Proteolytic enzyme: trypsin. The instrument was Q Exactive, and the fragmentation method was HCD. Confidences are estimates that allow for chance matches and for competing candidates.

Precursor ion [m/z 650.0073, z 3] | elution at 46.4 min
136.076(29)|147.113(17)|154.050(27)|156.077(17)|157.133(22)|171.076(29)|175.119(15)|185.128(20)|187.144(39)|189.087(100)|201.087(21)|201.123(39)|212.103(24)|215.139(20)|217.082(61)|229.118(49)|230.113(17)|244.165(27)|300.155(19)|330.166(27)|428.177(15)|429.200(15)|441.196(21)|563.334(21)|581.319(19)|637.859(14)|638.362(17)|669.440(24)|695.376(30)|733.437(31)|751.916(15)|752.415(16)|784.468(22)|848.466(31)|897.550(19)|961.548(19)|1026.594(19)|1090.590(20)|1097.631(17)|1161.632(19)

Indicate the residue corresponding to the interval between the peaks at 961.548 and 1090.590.
The gap comes to 129.042. The residue that fits is glutamate (E), residue mass 129.043.

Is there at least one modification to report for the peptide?
Yes. On the peptide: oxidation on M15.

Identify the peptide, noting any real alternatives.
SEQTIDLAELDAVLM[+15.9949]RK
Confidence in the match: almost certain
Other candidates: none in contention

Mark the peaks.
147.113 y1; 157.133 internal-LA-CO; 185.128 internal-LA; 187.144 internal-TI-CO; 189.087 a2; 201.087 internal-AE; 201.123 internal-ID-CO; 212.103 internal-QT-H2O; 215.139 internal-TI; 217.082 b2; 229.118 internal-ID; 230.113 internal-QT; 300.155 internal-DLA; 330.166 internal-TID; 428.177 b4-H2O; 429.200 internal-DLAE; 563.334 y4; 581.319 y10^2; 637.859 y11^2; 638.362 y11^2 13C; 669.440 y6-CH4SO; 695.376 y12^2; 733.437 y6; 751.916 y13^2; 752.415 y13^2 13C; 784.468 y7-CH4SO; 848.466 y7; 897.550 y8-CH4SO; 961.548 y8; 1026.594 y9-CH4SO; 1090.590 y9; 1097.631 y10-CH4SO; 1161.632 y10

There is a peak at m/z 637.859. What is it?
m/z: 637.859 | Ion: y11^2 | Description: the last 11 residues (LAELDAVLMRK), charge 2+

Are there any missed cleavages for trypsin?
The enzyme failed to cut after R16, giving a count of 1.

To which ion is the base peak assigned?
Identity of m/z 189.087: a2 - the first 2 residues (SE), charge 1+, minus CO.

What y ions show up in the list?
y1, y4, y6, y7, y8, y9, y10, y11, y12 and y13.